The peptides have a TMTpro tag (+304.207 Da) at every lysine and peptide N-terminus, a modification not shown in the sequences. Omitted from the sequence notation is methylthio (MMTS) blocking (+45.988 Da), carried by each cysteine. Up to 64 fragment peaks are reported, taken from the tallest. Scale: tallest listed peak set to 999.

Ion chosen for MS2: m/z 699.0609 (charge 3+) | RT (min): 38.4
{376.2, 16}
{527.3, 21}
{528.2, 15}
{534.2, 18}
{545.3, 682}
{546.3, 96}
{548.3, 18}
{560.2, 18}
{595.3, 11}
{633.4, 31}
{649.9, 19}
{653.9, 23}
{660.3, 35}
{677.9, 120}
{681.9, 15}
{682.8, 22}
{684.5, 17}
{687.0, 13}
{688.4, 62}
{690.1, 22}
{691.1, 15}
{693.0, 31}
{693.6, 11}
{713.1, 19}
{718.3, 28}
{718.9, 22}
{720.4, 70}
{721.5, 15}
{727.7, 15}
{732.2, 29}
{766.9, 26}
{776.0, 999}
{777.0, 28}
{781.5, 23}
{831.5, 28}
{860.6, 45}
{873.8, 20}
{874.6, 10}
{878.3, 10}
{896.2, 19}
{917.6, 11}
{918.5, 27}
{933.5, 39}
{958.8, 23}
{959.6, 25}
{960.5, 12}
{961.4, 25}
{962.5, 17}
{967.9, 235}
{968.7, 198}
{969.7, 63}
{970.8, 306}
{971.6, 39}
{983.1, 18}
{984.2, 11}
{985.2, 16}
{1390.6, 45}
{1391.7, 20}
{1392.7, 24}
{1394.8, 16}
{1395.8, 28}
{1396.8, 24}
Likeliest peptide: AGTVSPGKEDPVSSR
Conf.: 99%
PTMs: only the fixed ones
Formula: C77[13C]14H153N21[15N]4O30
Theoretical neutral mass: 2094.1566 Da
Cleavages seen: 7 of 14
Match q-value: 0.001
From protein: G protein-regulated inducer of neurite outgrowth 1 (GPRIN1, Q7Z2K8)
Location: 448-462
Organism: Homo sapiens
Residues whose order the peaks leave open: G2-T3, P6-K8, P11-R15
Fragment annotation:
y_5-H2O: 527.3
y_5: 545.3
y_5 M+1: 546.3
b_4: 633.4
b_8++: 653.9
y_6: 660.3
y_10++: 688.4
b_9++: 718.3
b_5: 720.4
b_5 M+1: 721.5
b_10-H2O++: 766.9
b_10++: 776.0
y_12++: 781.5
y_14++: 860.6

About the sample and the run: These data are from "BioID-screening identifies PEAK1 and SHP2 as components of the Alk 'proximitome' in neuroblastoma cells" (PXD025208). The sample comes from Homo sapiens. Experimental condition: strain: neuroblastoma cell line expressing inducible ALK-BirA*; material: cells; extract: streptavidin pull-down of biotinylated proteins. Enzymatic digestion was performed using trypsin. Tandem mass spectra were obtained on Orbitrap Fusion Lumos by means of CID fragmentation. Low-resolution MS/MS; allow 0.5 m/z on fragment masses.